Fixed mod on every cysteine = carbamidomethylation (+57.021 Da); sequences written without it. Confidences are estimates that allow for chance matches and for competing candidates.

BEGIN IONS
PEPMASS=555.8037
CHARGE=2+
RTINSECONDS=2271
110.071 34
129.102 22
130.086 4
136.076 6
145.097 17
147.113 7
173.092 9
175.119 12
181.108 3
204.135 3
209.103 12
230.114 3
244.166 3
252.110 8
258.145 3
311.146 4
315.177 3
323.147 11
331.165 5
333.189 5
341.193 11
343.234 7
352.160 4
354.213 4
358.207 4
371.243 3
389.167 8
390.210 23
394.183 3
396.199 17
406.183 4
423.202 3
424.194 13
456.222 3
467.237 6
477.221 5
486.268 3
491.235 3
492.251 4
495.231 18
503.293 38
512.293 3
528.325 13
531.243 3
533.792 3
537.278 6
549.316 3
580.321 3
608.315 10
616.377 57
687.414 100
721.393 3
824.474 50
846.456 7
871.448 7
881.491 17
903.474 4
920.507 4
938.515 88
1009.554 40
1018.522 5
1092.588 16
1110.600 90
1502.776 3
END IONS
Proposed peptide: TAGGHAILGGTR (confidence 99%)
Calculated mass: 1109.5942 Da; Explained intensity: 79%; Bonds covered: 10 of 11; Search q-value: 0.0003; Measured neutral mass: 1109.593 Da; Order not shown by the fragments: G10-T11
Peaks accounted for:
* 110.071 = imm(H)
* 145.097 = a2
* 173.092 = b2
* 175.119 = y1
* 181.108 = int HA-CO
* 209.103 = int HA
* 230.114 = b3
* 252.110 = int GGH
* 315.177 = y3-H2O
* 323.147 = int AGGH
* 333.189 = y3
* 390.210 = y4
* 396.199 = a5
* 406.183 = b5-H2O
* 424.194 = b5
* 467.237 = a6
* 477.221 = b6-H2O
* 486.268 = y5-NH3
* 495.231 = b6
* 503.293 = y5
* 580.321 = a7
* 608.315 = b7
* 616.377 = y6
* 687.414 = y7
* 721.393 = b8
* 824.474 = y8
* 881.491 = y9
* 920.507 = y10-H2O
* 938.515 = y10
* 1009.554 = y11
* 1110.600 = precursor

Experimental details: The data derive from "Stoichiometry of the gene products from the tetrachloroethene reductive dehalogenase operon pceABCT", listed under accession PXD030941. The digestion used trypsin. Measurements were performed with Orbitrap Exploris 480 as the instrument.